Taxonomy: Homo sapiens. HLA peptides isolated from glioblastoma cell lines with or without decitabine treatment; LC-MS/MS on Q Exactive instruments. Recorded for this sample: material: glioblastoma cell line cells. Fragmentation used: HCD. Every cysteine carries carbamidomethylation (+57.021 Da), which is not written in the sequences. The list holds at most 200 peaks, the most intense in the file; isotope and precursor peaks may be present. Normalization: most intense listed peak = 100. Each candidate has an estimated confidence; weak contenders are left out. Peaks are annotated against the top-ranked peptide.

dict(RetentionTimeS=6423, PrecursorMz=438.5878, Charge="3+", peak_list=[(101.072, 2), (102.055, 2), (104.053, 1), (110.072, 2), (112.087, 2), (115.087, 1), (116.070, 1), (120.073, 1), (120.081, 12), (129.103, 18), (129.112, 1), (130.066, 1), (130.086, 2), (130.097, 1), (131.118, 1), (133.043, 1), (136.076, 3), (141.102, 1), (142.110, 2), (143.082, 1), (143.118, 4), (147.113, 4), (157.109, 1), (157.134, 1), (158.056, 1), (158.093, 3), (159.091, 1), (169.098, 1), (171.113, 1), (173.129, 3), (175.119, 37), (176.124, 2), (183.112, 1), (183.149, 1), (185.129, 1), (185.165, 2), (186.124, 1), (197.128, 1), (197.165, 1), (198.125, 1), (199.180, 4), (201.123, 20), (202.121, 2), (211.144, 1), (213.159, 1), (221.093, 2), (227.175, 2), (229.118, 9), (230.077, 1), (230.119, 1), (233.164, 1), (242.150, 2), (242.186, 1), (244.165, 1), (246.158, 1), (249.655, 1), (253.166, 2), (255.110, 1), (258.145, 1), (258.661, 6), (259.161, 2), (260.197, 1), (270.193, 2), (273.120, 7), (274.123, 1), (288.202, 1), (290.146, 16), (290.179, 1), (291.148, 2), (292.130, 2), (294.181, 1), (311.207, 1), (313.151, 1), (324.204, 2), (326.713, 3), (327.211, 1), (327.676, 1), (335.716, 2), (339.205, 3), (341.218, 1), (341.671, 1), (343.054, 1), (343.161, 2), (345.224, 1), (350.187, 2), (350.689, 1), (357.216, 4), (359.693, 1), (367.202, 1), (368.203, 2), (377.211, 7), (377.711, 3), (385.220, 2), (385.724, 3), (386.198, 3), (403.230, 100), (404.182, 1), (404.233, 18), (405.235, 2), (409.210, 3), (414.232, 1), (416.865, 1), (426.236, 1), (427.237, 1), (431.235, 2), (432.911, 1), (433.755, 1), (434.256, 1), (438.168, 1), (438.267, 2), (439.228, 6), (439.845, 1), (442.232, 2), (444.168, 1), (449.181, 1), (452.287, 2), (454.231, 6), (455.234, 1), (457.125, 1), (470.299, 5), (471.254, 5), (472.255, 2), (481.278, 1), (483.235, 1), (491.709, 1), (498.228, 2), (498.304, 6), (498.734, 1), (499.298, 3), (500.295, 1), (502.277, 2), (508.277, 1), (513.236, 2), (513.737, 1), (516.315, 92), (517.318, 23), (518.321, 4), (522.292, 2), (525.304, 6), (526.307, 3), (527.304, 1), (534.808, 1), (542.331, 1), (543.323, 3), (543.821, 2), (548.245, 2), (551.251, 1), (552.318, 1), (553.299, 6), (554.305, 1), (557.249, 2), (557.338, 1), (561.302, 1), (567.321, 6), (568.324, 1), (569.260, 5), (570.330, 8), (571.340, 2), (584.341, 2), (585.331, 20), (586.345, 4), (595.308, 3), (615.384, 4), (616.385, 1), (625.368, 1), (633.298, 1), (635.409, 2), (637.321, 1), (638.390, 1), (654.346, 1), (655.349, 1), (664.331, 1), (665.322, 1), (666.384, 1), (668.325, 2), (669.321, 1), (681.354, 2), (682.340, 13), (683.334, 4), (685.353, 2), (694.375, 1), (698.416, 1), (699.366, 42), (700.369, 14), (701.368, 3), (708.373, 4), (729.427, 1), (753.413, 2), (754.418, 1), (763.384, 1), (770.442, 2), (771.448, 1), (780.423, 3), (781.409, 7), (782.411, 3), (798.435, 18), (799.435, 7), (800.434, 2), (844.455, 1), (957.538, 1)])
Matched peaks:
y1 175.119
y2 290.146
y3 403.230
y3^2 202.121
y4 516.315
y4^2 258.661
y5 615.384
y6 729.427
y7 844.455
y8 957.538
y9^2 543.323
b2 229.118
b3 357.216
b4 470.299
b5 585.331
b6 699.366
b6^2 350.187
b7 798.435
y1-18 157.109
y1-17 158.093
y2-17 273.120
y3-18 385.220
y3-17 386.198
y4-18 498.304
y4-18^2 249.655
y9-17^2 534.808
b3-18 339.205
b4-18 452.287
b5-18 567.321
b6-18 681.354
b6-17 682.340
b6-17^2 341.671
b7-18 780.423
b7-17 781.409
a2 201.123
a7 770.442
precursor-17^3 432.911
internal VL-28 185.165
internal LL-28 199.180
internal VL 213.159
internal LL 227.175
internal DN 230.077
internal LK 242.186
internal LDN 343.161
internal LDNV 442.232
internal KLDN 471.254
imm(R-17) 112.087
y1 M+1 176.124
y4^2 M+1 259.161
y2-17 M+1 274.123
y2 M+1 291.148
b6^2 M+1 350.689
y3 M+1 404.233
y3 M+2 405.235
internal KLDN M+1 472.255
y4 M+1 517.318
y4 M+2 518.321
y9^2 M+1 543.821
b5-18 M+1 568.324
y5 M+1 616.385
b6 M+1 700.369
b6 M+2 701.368
a7 M+1 771.448
b7-17 M+1 782.411
b7 M+1 799.435
b7 M+2 800.434
Peptide matches: {"DLKLDNVLLDR": "99%"}
PTMs: none; Formula: C57H100N16O19; Calculated monoisotopic mass: 1312.7351 Da; Precursor mass error: +4.9 ppm; Explained intensity: 70%; Backbone bonds with an ion: 9 of 10; Source protein: Protein kinase C delta type (PRKCD, Q05655); Protein positions: 473-483